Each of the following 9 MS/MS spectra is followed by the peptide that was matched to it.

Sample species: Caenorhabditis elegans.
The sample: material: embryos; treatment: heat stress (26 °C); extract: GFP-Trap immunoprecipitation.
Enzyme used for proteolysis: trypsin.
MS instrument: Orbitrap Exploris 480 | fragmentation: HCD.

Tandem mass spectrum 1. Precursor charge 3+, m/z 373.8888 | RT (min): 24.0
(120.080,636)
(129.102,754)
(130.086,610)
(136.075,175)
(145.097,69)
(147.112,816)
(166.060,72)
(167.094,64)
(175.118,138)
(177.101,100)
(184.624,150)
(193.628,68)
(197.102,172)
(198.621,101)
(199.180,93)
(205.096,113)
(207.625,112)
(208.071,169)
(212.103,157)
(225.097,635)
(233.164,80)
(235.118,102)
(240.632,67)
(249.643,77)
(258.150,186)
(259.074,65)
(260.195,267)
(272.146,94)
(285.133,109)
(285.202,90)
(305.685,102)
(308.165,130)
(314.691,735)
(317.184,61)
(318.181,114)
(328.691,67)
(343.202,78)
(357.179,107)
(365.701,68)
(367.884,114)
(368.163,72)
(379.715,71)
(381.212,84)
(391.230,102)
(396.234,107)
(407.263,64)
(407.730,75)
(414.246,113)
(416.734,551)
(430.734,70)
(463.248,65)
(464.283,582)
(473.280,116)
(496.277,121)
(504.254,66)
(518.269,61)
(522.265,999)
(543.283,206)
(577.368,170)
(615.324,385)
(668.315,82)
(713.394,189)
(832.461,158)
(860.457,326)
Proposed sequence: RKEELGFLK
Chance of being right: 99%
Modifications: none
Share of listed intensity explained: 45%
Taxon: Caenorhabditis elegans
Peak assignments: 120.080 (Imm-F), 129.102 (y1-H2O), 130.086 (y1-NH3), 147.112 (y1), 198.621 (b3-H2O++), 207.625 (b3++), 260.195 (y2), 272.146 (b4++), 285.202 (b2), 318.181 (LGF internal), 328.691 (b5++), 367.884 (prec-H2O+++), 396.234 (b3-H2O), 407.263 (y3), 414.246 (b3), 430.734 (b7++), 464.283 (y4), 543.283 (b4), 577.368 (y5), 713.394 (b6), 832.461 (a7), 860.457 (b7)

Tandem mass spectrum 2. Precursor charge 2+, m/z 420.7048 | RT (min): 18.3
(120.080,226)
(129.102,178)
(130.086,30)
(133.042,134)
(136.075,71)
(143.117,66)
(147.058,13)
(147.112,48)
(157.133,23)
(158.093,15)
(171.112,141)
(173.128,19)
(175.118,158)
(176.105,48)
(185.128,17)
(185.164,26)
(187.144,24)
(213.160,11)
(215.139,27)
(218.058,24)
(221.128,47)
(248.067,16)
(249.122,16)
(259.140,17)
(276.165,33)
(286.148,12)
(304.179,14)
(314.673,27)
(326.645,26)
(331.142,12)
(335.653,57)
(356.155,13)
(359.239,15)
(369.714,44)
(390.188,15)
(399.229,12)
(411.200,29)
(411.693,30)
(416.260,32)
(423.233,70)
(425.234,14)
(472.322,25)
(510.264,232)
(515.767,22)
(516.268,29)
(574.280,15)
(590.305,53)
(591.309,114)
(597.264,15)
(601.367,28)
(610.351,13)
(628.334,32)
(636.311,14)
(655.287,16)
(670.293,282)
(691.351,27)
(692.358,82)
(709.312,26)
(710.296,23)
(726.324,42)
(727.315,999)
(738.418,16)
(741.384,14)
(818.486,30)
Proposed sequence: IGC[Carbamidomethyl]SFTR
Chance of being right: 99%
Modifications: carbamidomethylation on C3
Share of listed intensity explained: 65%
Taxon: Caenorhabditis elegans
Peak assignments: 120.080 (Imm-F), 133.042 (Imm-C(cam)), 143.117 (a2), 158.093 (y1-NH3), 171.112 (b2), 175.118 (y1), 218.058 (GC[Carbamidomethyl] internal), 221.128 (FT-CO internal), 248.067 (C[Carbamidomethyl]S internal), 249.122 (FT internal), 259.140 (y2-NH3), 276.165 (y2), 326.645 (y5-H2O++), 331.142 (b3), 335.653 (y5++), 423.233 (y3), 510.264 (y4), 670.293 (y5), 709.312 (y6-H2O), 710.296 (y6-NH3), 727.315 (y6)

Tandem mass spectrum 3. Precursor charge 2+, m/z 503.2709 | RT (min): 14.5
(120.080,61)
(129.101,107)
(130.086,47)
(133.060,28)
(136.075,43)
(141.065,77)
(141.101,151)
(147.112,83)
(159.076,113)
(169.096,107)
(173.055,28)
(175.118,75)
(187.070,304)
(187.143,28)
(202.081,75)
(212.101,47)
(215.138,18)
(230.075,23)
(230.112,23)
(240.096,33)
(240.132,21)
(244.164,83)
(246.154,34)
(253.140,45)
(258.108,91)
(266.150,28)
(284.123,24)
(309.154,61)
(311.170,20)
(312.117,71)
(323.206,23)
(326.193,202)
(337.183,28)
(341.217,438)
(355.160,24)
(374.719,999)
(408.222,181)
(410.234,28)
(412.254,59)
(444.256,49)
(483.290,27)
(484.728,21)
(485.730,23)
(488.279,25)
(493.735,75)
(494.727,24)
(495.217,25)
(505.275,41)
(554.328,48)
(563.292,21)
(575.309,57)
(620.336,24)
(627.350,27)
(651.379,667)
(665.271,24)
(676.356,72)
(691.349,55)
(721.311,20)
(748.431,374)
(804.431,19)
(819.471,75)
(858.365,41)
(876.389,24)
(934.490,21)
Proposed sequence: ADAPPAAAPPK
Chance of being right: 99%
Modifications: none
Share of listed intensity explained: 77%
Taxon: Caenorhabditis elegans
Peak assignments: 129.101 (y1-H2O), 130.086 (y1-NH3), 141.101 (AP-CO internal), 147.112 (y1), 159.076 (a2), 169.096 (AP internal), 187.070 (b2), 230.112 (a3), 240.096 (b3-H2O), 240.132 (PAA internal), 244.164 (y2), 258.108 (b3), 266.150 (APP internal), 284.123 (DAP internal), 311.170 (PAAA internal), 323.206 (y3-H2O), 326.193 (y7++), 337.183 (APPA internal), 341.217 (y3), 355.160 (b4), 374.719 (y8++), 408.222 (PPAAA internal), 410.234 (y9++), 412.254 (y4), 483.290 (y5), 505.275 (PPAAAP internal), 554.328 (y6), 651.379 (y7), 748.431 (y8), 819.471 (y9), 934.490 (y10)

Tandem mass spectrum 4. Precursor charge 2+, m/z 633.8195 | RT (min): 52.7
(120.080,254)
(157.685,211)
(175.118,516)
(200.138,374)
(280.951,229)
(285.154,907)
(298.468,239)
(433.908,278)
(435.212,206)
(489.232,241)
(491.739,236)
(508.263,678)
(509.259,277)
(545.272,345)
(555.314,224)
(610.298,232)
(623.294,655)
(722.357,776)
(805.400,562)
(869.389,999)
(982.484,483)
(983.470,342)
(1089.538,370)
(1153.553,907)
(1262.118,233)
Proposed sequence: IGNLM[Oxidation]VDWFR
Chance of being right: 99%
Modifications: oxidation on M5
Share of listed intensity explained: 71%
Taxon: Caenorhabditis elegans
Peak assignments: 120.080 (Imm-F), 175.118 (y1), 285.154 (b3), 491.739 (y7++), 508.263 (y3), 545.272 (b5), 623.294 (y4), 722.357 (y5), 805.400 (y6-CH4SO), 869.389 (y6), 982.484 (y7), 1089.538 (y9-CH4SO), 1153.553 (y9)

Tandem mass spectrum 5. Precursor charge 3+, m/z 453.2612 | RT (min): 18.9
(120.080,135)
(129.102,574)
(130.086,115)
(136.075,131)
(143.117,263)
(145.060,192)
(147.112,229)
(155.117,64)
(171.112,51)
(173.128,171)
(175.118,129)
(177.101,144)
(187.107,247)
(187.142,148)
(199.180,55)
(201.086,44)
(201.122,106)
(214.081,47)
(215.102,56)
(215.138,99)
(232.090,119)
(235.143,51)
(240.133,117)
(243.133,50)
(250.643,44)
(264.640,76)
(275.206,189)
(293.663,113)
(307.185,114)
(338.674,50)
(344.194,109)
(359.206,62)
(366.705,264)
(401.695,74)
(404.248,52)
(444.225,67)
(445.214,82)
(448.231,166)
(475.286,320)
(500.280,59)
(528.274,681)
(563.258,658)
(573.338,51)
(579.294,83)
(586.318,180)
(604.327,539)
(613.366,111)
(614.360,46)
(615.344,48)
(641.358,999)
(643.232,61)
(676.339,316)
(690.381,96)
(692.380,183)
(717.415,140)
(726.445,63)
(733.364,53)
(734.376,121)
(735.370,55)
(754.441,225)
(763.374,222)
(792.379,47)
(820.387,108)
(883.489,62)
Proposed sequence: IREELLEAEKK
Chance of being right: 99%
Modifications: none
Share of listed intensity explained: 46%
Taxon: Caenorhabditis elegans
Peak assignments: 129.102 (y1-H2O), 130.086 (y1-NH3), 147.112 (y1), 264.640 (b4++), 275.206 (y2), 293.663 (y5-H2O++), 359.206 (y6++), 404.248 (y3), 475.286 (y4), 500.280 (a4), 528.274 (b4), 586.318 (y5-H2O), 604.327 (y5), 613.366 (a5), 641.358 (b5), 717.415 (y6), 726.445 (a6), 754.441 (b6), 883.489 (b7)

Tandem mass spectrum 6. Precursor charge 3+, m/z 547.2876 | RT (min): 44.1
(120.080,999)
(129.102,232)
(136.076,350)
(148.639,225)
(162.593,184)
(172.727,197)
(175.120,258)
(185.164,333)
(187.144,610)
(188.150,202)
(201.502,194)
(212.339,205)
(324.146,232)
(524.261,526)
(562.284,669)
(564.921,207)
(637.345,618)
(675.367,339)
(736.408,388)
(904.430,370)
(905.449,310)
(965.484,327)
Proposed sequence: HWSLLVNDIGQETK
Chance of being right: 90%
Modifications: none
Share of listed intensity explained: 46%
Taxon: Caenorhabditis elegans
Peak assignments: 129.102 (y1-H2O), 324.146 (b2), 524.261 (b4), 562.284 (y5), 637.345 (b5), 675.367 (y6), 736.408 (b6), 904.430 (y8), 965.484 (b8)

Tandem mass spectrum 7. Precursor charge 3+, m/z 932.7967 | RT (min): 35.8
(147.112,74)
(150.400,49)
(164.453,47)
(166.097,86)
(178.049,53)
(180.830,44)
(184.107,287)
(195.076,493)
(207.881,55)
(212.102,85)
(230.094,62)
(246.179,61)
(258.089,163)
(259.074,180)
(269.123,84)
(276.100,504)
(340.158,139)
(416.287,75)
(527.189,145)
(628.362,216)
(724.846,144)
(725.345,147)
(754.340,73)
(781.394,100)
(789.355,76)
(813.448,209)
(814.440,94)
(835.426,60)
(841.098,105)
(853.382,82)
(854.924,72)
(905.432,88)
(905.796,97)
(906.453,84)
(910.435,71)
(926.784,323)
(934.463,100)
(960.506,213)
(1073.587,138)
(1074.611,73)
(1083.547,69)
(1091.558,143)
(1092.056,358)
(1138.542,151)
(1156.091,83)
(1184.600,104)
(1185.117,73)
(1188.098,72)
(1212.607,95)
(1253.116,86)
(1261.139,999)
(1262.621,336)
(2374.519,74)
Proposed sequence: QM[Oxidation]PGGGAPSRPTGGQQAELFGQPDAVVK
Chance of being right: 90%
Modifications: oxidation on M2
Share of listed intensity explained: 57%
Taxon: Caenorhabditis elegans
Peak assignments: 147.112 (y1), 212.102 (b2-CH4SO), 246.179 (y2), 258.089 (b2-H2O), 259.074 (b2-NH3), 269.123 (PGGG internal), 276.100 (b2), 340.158 (PGGGA internal), 416.287 (y4), 527.189 (b6-NH3), 628.362 (y6), 789.355 (b17-NH3++), 813.448 (y8), 841.098 (y26+++), 853.382 (b18-H2O++), 926.784 (prec-H2O+++), 960.506 (y9), 1073.587 (y10), 1091.558 (y21++), 1092.056 (y21++ isotope), 1212.607 (y25++), 1261.139 (y26++)

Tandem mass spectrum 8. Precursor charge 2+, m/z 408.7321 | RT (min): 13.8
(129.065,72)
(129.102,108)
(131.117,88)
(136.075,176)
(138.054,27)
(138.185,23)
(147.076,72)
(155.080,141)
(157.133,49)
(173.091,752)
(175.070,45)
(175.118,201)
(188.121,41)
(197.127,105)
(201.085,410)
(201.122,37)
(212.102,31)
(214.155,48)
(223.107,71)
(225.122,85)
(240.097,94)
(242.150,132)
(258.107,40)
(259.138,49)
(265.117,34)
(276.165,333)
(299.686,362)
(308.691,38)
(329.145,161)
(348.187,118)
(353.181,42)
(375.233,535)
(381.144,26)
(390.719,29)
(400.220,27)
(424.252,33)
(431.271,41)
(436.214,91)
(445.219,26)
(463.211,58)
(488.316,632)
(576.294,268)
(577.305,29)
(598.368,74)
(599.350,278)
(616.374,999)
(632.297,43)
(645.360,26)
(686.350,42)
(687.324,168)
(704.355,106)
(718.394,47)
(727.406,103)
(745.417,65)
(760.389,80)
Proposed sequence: AEQLVTR
Chance of being right: 99%
Modifications: none
Share of listed intensity explained: 69%
Taxon: Caenorhabditis elegans
Peak assignments: 173.091 (a2), 175.118 (y1), 201.085 (b2), 201.122 (VT internal), 214.155 (QL-CO internal), 240.097 (EQ-H2O internal), 242.150 (QL internal), 258.107 (EQ internal), 259.138 (y2-NH3), 276.165 (y2), 299.686 (y5-H2O++), 308.691 (y5++), 329.145 (b3), 375.233 (y3), 400.220 (prec-NH3++), 488.316 (y4), 598.368 (y5-H2O), 599.350 (y5-NH3), 616.374 (y5), 727.406 (y6-H2O), 745.417 (y6)

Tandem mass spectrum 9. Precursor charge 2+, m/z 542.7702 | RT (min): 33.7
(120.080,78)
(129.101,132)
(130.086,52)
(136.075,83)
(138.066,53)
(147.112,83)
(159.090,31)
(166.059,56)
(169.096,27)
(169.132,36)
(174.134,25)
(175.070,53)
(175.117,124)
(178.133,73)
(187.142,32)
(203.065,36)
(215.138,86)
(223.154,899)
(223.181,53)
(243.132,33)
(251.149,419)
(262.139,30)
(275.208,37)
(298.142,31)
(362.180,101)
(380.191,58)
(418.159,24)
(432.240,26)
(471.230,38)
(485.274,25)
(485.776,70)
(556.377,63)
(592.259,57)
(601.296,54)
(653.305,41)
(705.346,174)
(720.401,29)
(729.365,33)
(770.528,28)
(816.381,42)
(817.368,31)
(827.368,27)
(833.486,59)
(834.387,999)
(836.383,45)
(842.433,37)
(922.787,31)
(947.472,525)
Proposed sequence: HIELC[Carbamidomethyl]WAR
Chance of being right: 99%
Modifications: carbamidomethylation on C5
Share of listed intensity explained: 70%
Taxon: Caenorhabditis elegans
Peak assignments: 159.090 (Imm-W), 175.117 (y1), 215.138 (IE-CO internal), 223.154 (a2), 243.132 (IE internal), 251.149 (b2), 362.180 (b3-H2O), 380.191 (b3), 592.259 (y4), 653.305 (b5), 705.346 (y5), 816.381 (y6-H2O), 817.368 (y6-NH3), 834.387 (y6), 947.472 (y7)